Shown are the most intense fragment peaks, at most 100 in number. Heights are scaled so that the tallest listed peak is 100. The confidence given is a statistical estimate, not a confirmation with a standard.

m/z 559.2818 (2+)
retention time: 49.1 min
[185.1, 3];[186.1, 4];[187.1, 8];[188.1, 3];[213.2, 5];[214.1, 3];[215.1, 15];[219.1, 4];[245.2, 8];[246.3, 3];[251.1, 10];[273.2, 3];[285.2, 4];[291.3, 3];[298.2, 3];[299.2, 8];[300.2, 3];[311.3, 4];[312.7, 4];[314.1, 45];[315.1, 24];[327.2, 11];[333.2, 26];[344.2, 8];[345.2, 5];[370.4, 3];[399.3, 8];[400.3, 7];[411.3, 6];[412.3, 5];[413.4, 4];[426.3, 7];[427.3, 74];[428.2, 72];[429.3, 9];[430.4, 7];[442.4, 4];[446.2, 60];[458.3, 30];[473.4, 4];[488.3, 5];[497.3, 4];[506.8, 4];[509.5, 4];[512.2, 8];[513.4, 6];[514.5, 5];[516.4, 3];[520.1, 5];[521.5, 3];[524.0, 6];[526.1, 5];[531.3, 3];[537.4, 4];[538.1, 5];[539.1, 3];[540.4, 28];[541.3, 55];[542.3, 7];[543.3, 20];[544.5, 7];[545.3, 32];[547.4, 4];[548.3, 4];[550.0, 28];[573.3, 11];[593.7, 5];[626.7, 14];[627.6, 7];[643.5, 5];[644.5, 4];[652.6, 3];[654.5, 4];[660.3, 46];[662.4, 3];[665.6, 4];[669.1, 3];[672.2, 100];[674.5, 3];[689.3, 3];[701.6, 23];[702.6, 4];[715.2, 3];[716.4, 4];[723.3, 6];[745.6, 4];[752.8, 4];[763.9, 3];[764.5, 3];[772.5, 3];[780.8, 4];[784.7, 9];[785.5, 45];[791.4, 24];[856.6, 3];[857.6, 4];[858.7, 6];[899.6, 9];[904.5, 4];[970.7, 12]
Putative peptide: GGVIMDVINAE
How sure: 99%
PTMs: none | Calculated mass: 1116.5485 Da | Backbone bonds with an ion: 7 of 10
Peaks accounted for:
y2+	219.1
y3+	333.2
y4+	446.2
y5+	545.3
y6+	660.3
y7+	791.4
y8+	904.5
b4+	327.2
b5+	458.3
b6+	573.3
b7+	672.2
b8+	785.5
a3+	186.1
a4+	299.2

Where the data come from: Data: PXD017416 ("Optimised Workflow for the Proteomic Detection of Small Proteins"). Sample source (organism): Bacillus subtilis subsp. subtilis str. 168. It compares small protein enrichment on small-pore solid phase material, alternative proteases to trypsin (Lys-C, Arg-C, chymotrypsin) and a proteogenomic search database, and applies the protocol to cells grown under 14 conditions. The sample: strain: 168 trp+; material: cells (intracellular proteins); extract: Lys-C digest; method: LTQ Orbitrap Elite, CID. enzyme=trypsin. How were the ions fragmented? By CID. Fragment masses are of low resolution, good to about 0.5 m/z.